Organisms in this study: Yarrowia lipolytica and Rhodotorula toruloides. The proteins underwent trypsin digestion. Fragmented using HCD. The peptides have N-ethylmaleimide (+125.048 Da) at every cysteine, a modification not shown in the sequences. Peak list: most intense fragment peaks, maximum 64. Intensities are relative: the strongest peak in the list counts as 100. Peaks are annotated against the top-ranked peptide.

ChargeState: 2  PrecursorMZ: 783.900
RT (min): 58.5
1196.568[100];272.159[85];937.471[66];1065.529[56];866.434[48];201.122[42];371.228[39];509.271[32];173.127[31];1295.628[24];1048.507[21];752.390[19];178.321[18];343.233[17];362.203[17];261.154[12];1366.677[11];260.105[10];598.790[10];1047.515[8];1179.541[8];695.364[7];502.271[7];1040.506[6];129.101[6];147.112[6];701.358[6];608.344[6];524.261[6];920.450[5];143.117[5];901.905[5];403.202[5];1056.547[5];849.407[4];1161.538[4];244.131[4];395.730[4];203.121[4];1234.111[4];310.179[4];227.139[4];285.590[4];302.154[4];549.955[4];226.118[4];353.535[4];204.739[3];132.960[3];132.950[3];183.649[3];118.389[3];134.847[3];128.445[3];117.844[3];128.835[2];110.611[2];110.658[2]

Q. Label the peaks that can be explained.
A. 147.112 [y1] | 261.154 [y2] | 362.203 [y3] | 509.271 [y4] | 608.344 [y5] | 695.364 [y6] | 752.390 [y7] | 866.434 [y8] | 937.471 [y9] | 1065.529 [y10] | 1196.568 [y11] | 598.790 [y11++] | 1295.628 [y12] | 1366.677 [y13] | 201.122 [b2] | 272.159 [b3] | 371.228 [b4] | 502.271 [b5] | 701.358 [b7] | 129.101 [y1-H2O] | 244.131 [y2-NH3] | 849.407 [y8-NH3] | 920.450 [y9-NH3] | 1047.515 [y10-H2O] | 1048.507 [y10-NH3] | 524.261 [y10-H2O++] | 1179.541 [y11-NH3] | 1040.506 [b11-H2O] | 173.127 [a2] | 343.233 [a4] | 260.105 [int. MQ] | 302.154 [int. AVM]

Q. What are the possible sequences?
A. SLAVMQANGSVFTNK (secure)

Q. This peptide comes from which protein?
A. glycine hydroxymethyltransferase (Rt10032_c12g4676, A0A511KJW0, Rhodotorula toruloides), residues 52 to 66 (shared; other genes: 2).

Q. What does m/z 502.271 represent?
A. It is b5 at m/z 502.271: the first 5 residues (SLAVM), charge 1+.